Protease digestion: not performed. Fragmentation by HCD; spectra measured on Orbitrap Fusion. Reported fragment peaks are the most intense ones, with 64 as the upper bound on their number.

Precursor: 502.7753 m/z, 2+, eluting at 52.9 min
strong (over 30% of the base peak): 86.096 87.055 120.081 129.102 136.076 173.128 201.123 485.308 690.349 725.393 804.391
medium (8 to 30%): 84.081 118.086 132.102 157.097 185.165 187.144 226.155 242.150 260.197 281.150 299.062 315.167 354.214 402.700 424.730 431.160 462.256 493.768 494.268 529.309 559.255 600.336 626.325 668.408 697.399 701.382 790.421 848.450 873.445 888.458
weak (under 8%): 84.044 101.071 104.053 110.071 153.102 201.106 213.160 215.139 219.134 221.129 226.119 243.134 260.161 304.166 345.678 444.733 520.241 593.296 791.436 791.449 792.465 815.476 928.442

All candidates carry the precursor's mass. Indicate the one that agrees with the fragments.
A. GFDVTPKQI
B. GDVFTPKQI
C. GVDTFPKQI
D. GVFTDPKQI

Select D (GVFTDPKQI).

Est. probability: 0.99
Assigned peaks:
* 129.102 = a(2)
* 86.096 = imm(L/I)
* 120.081 = imm(F)
* 485.308 = y(4)
* 424.730 = y(7)++
* 132.102 = y(1)
* 848.450 = y(7)
* 84.081 = imm(K-NH3)
* 701.382 = y(6)
* 157.097 = b(2)
* 494.268 = prec-H2O++ 13C
* 493.768 = prec-H2O++
* 873.445 = b(8)
* 354.214 = int. PKQ
* 600.336 = y(5)
* 242.150 = y(2)-H2O
* 84.044 = imm(Q-NH3)
* 243.134 = y(2)-NH3
* 304.166 = b(3)
* 101.071 = imm(Q)
* 260.161 = y(2)
* 520.241 = b(5)